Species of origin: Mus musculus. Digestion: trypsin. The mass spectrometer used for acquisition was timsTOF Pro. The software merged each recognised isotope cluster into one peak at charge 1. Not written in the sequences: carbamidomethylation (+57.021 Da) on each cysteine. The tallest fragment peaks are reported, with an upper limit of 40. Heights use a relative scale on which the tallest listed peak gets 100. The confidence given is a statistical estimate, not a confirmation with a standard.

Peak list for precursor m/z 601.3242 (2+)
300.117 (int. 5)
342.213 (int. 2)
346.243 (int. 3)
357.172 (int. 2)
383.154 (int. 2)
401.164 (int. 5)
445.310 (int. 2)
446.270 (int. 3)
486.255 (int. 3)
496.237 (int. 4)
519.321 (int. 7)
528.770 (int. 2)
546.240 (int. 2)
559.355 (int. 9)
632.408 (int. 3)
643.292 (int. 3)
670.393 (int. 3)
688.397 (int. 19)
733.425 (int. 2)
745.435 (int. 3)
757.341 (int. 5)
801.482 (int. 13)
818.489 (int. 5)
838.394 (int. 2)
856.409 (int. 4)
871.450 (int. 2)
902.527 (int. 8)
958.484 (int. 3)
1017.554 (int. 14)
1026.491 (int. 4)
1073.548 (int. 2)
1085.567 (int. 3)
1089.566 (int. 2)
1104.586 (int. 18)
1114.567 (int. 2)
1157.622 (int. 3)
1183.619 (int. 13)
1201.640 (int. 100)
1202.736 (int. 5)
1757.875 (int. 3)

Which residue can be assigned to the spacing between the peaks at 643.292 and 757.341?
Between the peaks lies a gap of 114.049, matching asparagine (N), for which the residue mass is 114.043.

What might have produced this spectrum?
PSDTIENVKAK
Probability correct: 99%
Other contenders: none

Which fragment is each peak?
1201.640 prec | 688.397 y6 | 1104.586 y10 | 1017.554 y9 | 801.482 y7 | 559.355 y5 | 902.527 y8 | 300.117 b3 | 401.164 b4 | 757.341 b7 | 856.409 b8 | 496.237 b5-H2O | 643.292 b6 | 346.243 y3 | 670.393 y6-H2O | 383.154 b4-H2O | 838.394 b8-H2O | 445.310 y4 | 342.213 internal NVK

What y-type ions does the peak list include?
y3, y4, y5, y6, y7, y8, y9 and y10.